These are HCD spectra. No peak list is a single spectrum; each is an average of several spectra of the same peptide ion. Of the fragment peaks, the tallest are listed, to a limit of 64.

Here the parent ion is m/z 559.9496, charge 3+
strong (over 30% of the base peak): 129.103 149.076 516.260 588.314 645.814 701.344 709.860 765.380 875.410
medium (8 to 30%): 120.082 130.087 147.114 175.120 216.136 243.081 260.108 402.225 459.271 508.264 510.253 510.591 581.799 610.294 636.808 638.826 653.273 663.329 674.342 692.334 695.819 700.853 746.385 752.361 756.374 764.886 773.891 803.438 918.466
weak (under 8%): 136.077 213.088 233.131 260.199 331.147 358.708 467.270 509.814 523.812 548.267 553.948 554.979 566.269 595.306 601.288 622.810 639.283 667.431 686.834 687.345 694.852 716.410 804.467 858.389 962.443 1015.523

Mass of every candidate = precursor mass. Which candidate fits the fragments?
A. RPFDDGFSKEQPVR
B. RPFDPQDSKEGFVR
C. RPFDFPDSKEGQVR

C. Matches (b and y ions) = 4 for A, 4 for B and 16 for C.

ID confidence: 99%
Peak labels: y1 = 175.120, y4 = 459.271, y5 = 588.314, y6 = 716.410, y6++ = 358.708, y7 = 803.438, y7++ = 402.225, y8 = 918.466, y9 = 1015.523, y9++ = 508.264, y10++ = 581.799, b4 = 516.260, b5 = 663.329, b7 = 875.410, b8 = 962.443, b10++ = 610.294, b7-NH3 = 858.389, b10-H2O++ = 601.288, precursor-H2O+++ = 553.948, immonium F = 120.082